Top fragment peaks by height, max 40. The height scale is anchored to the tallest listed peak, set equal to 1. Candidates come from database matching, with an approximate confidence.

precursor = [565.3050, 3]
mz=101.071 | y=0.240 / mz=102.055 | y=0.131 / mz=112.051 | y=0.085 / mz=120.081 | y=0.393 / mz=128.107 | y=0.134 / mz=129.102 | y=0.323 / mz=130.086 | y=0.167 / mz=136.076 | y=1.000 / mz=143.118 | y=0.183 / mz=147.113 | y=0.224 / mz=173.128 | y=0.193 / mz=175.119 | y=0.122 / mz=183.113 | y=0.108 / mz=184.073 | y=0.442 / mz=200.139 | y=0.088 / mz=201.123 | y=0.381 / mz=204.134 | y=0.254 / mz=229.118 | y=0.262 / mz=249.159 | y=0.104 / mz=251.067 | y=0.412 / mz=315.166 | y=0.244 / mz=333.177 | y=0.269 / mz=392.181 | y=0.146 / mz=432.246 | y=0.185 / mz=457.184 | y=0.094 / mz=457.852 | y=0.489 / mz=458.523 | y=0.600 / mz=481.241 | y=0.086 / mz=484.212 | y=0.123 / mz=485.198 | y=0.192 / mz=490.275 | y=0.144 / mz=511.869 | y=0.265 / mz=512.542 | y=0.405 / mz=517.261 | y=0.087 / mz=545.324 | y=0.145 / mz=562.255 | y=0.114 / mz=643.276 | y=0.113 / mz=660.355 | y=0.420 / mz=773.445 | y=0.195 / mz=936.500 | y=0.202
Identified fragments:
| m/z | ion |
|---|---|
| 147.11 | y1 |
| 204.13 | y2 |
| 333.18 | y3 |
| 432.25 | y4 |
| 545.32 | y5 |
| 660.36 | y6 |
| 773.45 | y7 |
| 936.50 | y8 |
| 201.12 | b2 |
| 517.26 | b6 |
| 129.10 | y1-H2O |
| 130.09 | y1-NH3 |
| 315.17 | y3-H2O |
| 183.11 | b2-H2O |
| 173.13 | a2 |
| 229.12 | internal-ID |
| 392.18 | internal-YID |
| 101.07 | immonium Q |
| 102.06 | immonium E |
| 136.08 | immonium Y |
Proposed peptides:
1. VTTASGLQYIDLVEGK (prob. 99%)
Modifications: none
Calculated mass: 1692.8934 Da
Intensity explained: 53%
Backbone bonds with an ion: 10 of 15
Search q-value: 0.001
Order not shown by the fragments: V1-T2, T3-G6, L7-Q8

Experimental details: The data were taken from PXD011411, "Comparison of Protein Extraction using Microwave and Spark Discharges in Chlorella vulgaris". The origin of the sample is Chlorella vulgaris. Sample details: material: whole cells; treatment: spark discharge; extract: pellet; time: directly processed. The enzyme used for digestion was trypsin. Instrument used: Q Exactive. Fragmentation used: HCD.